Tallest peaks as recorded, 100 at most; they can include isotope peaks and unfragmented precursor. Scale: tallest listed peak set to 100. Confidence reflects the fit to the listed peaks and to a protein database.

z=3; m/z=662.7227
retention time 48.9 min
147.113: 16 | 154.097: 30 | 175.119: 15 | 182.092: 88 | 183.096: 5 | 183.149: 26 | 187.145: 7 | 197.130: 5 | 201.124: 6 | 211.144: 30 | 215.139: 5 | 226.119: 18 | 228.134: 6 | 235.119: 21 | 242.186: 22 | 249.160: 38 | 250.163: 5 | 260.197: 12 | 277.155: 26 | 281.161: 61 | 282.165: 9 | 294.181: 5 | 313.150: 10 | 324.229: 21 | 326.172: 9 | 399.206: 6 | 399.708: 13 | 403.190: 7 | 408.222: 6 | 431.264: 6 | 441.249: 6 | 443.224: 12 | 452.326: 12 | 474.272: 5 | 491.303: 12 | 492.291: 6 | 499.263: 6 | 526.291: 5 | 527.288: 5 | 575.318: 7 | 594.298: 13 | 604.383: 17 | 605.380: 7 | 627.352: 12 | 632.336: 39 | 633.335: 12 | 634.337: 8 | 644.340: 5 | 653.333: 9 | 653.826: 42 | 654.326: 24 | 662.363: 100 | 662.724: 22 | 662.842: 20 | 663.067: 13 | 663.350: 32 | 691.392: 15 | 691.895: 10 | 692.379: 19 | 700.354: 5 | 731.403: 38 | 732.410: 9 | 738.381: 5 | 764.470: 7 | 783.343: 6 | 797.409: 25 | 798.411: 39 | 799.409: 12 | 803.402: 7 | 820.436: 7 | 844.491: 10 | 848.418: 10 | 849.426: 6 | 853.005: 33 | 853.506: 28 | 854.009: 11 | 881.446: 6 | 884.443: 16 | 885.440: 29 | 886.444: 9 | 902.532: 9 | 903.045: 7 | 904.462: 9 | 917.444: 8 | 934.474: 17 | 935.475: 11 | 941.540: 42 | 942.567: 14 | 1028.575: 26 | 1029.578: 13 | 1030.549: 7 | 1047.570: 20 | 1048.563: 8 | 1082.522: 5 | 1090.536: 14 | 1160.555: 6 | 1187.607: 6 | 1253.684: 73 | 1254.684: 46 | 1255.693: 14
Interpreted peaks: 175.119 (y1) | 313.150 (int PQS) | 324.229 (int PLL) | 441.249 (int KPQS) | 452.326 (int PLLK) | 474.272 (y4) | 492.291 (b5) | 575.318 (y5) | 627.352 (y12²⁺) | 632.336 (y6) | 633.335 (y6 M+1) | 634.337 (y6 M+2) | 691.392 (y13²⁺) | 691.895 (y13²⁺ M+1) | 731.403 (y7) | 732.410 (y7 M+1) | 844.491 (y8) | 853.005 (y16²⁺) | 853.506 (y16²⁺ M+1) | 854.009 (y16²⁺ M+2) | 902.532 (y17²⁺) | 941.540 (y9) | 1028.575 (y10) | 1029.578 (y10 M+1) | 1253.684 (y12) | 1254.684 (y12 M+1) | 1255.693 (y12 M+2)
Matches:
#1 [-17.0265]-QAVPLLKPQSPIVGTGLER [strong, 90%]
Modified residues: cyclisation to pyroglutamate on the N-terminus | Chemical formula: C90H152N24O26 | Error: +7.7 ppm | Share of listed intensity explained: 31% | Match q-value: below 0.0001 | Stretches of unproven order: Q1-A2, P4-L5, P8-Q9, G16-E18
Probably mixed in: LYLNQGNLNFK, 2+, precursor 662.36. Ions: 147.113 (y1) | 277.155 (b2) | 294.181 (y2) | 408.222 (y3) | 692.379 (y6) | 803.402 (b7) | 820.436 (y7) | 934.474 (y8)

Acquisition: The sample was prepared from Maribacter sp. MAR_2009_72. The study asks how particle-associated Maribacter strains degrade laminarin without a canonical polysaccharide utilization locus. Maribacter sp. MAR_2009_72 was grown on limiting casamino acids alone or with added laminarin, glucose or galactose, in triplicate cultures, and whole-cell proteomes were compared. Conditions of this sample: strain: MAR_2009_72 (DSM 29384); material: cells; medium: HaHa_100V with 0.3 g/L casamino acids; treatment: galactose; dose: 2 g/L; time: harvest at OD600 0.25. The peptides come from proteins digested with trypsin. Note that the data were acquired on Q Exactive HF with HCD fragmentation.